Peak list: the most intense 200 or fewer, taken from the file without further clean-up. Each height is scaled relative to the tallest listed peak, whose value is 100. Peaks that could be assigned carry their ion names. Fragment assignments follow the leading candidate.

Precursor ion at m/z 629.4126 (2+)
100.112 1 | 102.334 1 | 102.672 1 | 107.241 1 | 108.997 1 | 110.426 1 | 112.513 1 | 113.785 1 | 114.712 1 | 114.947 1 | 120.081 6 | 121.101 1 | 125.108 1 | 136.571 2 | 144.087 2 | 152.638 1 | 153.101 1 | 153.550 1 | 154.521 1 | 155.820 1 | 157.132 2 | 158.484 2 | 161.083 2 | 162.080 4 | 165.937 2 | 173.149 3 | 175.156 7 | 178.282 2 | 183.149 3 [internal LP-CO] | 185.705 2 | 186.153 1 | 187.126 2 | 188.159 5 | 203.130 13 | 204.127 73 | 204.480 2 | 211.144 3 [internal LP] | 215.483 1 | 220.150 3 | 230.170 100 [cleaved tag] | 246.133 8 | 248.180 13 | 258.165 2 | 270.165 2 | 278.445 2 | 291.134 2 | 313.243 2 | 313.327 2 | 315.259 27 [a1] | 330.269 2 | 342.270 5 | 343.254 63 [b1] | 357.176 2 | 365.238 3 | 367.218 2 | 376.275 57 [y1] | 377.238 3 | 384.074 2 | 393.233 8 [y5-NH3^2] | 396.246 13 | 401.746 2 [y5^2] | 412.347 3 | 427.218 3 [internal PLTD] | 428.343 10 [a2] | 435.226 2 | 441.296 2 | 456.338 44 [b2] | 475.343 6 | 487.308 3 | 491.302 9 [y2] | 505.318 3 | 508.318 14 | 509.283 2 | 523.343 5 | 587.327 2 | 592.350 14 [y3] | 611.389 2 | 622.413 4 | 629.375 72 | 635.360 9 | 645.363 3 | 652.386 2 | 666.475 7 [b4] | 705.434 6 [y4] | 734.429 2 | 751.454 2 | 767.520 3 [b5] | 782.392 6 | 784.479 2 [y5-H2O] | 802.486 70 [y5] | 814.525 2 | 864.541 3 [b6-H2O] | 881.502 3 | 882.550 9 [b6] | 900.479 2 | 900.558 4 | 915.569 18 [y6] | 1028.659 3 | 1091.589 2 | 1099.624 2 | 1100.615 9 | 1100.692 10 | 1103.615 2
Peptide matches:
* [+229.1629]-LLPLTDK[+229.1629] [very strong, 99%]
Modified residues: a TMT 6/10/11-plex tag on the N-terminus and a TMT 6/10/11-plex tag on K7
Formula: C53[13C]8H106N10[15N]2O15
Share of listed intensity explained: 53%
Bonds covered: 6 of 6
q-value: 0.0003
Organism: Mus musculus
Measured neutral mass: 1256.811 Da

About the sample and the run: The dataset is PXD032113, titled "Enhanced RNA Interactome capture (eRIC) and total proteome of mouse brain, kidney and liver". Sample from Mus musculus. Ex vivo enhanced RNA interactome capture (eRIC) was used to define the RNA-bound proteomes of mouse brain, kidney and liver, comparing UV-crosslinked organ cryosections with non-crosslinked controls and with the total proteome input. Sample conditions: strain: C57BL/6J; genotype: wild type. The proteins had been digested by trypsin. The instrument was Orbitrap Fusion Lumos.